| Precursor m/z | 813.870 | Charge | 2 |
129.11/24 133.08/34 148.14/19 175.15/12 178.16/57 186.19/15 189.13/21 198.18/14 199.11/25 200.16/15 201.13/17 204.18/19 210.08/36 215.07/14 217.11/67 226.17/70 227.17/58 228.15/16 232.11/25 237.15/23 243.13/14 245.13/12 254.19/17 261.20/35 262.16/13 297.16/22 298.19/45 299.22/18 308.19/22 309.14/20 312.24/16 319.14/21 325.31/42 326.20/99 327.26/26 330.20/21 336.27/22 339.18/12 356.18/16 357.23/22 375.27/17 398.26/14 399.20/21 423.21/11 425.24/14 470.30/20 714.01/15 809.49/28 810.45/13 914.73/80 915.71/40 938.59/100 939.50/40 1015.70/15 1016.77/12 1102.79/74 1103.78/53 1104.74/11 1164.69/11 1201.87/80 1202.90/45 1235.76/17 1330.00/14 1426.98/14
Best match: VHVSEEGAEPEAMLE [0.90]
Chemical formula: C68H107N17O27S | Monoisotopic mass: 1625.7243 Da | Share of listed intensity explained: 18% | Bond coverage: 8 of 14 | Observed mass: 1625.725 Da | Peptide ends: one end was not made by the enzyme
Peak labels: 148.14 y1 | 237.15 b2 | 243.13 y2-H2O | 261.20 y2 | 308.19 a3 | 336.27 b3 | 423.21 b4 | 809.49 b8 | 810.45 b8 iso1 | 938.59 b9 | 939.50 b9 iso1 | 1164.69 b11

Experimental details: The peptides result from digestion with trypsin. The data were collected using HCD fragmentation. Fragment tolerance: 0.5 m/z.